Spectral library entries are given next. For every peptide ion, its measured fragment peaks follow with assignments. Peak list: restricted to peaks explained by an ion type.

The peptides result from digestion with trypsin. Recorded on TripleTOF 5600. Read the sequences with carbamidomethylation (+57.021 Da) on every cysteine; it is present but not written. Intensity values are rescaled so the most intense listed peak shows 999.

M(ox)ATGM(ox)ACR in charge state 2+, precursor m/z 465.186
155.082	289	b2-CH4SO
175.121	124	y1
191.080	252	a2
219.081	751	b2
302.114	135	b3-H2O
318.122	289	y2-NH3
335.146	208	y2
406.187	582	y3
456.182	503	precursor-H2O++
489.231	289	y4-CH4SO
546.242	751	y5-CH4SO
553.205	248	y4
610.248	702	y5
647.286	999	y6-CH4SO
711.299	804	y6
718.330	500	y7-CH4SO
782.327	289	y7
929.372	839	precursor
Estimated confidence: secure, 99%

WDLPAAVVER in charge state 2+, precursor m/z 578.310
141.101	11	int. PA-CO
159.091	64	Imm-W
169.098	36	int. PA
171.114	14	int. AV
175.117	40	y1
240.134	93	int. PAA
242.150	20	int. AAV
270.179	11	int. AVV
274.121	26	a2
287.140	17	y2-NH3
302.112	335	b2
304.160	30	y2
339.202	61	int. PAAV
386.204	17	y3-NH3
403.233	31	y3
415.194	73	b3
438.271	17	int. PAAVV
502.298	69	y4
512.256	11	b4
567.307	14	int. PAAVVE
569.315	17	precursor-H2O++
573.346	53	y5
644.379	77	y6
723.418	12	y7-H2O
724.400	30	y7-NH3
741.426	999	y7
854.508	50	y8
855.522	14	y8 13C
951.520	11	y9-H2O
969.549	52	y9
1155.614	328	precursor
Estimated confidence: secure, 99%